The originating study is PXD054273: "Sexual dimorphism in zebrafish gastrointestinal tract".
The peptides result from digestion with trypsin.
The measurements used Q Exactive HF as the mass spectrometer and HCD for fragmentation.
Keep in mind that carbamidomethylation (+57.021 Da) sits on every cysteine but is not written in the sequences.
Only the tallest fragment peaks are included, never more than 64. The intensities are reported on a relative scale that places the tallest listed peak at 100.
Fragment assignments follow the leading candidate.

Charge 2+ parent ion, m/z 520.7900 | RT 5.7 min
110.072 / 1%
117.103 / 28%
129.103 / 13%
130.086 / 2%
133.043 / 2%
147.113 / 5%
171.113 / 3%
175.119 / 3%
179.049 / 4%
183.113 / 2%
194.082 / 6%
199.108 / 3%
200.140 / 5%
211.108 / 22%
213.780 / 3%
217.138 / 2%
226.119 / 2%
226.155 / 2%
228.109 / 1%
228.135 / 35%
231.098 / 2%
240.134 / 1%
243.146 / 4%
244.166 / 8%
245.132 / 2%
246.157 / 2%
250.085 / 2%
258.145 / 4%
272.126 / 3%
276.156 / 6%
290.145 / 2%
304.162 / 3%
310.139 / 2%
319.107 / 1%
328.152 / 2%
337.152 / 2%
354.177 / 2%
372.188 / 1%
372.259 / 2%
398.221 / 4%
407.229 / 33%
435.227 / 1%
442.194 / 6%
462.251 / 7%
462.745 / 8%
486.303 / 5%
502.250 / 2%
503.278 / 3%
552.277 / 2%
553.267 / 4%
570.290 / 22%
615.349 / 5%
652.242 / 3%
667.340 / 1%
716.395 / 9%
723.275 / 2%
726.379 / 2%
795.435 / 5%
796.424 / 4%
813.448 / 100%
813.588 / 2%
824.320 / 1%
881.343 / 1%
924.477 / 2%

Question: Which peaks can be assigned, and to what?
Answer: y(7) 813.448, b(2) 228.135, y(7)(2+) 407.229, internal PTENK 570.290, b(2)-17 211.108, y(1)-18 129.103, y(6) 716.395, y(8)-17(2+) 462.745, y(2) 244.166, y(8)-18(2+) 462.251, internal PTEN 442.194, y(7)-18 795.435, y(4) 486.303, y(5) 615.349, y(1) 147.113, a(2) 200.140, y(7)-17 796.424, internal NK 243.146, y(7)-18(2+) 398.221, internal PT 199.108, internal PT-28 171.113, internal QP 226.119, y(3) 372.259, y(8)-17 924.477, internal PTE-18 310.139, y(1)-17 130.086, y(2)-18 226.155, internal PTE 328.152, internal ENK-18 354.177, internal TE 231.098, internal ENK 372.188, internal PTENKP 667.340

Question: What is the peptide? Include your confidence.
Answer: VQPTENKPK (high)

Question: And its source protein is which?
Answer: small monomeric GTPase (rab11a, Q5U3E1), residues 200 to 208.

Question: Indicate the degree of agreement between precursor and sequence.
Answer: Referenced to the computed m/z of 520.7904, the error is -0.7 ppm.

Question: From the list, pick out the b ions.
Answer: b2.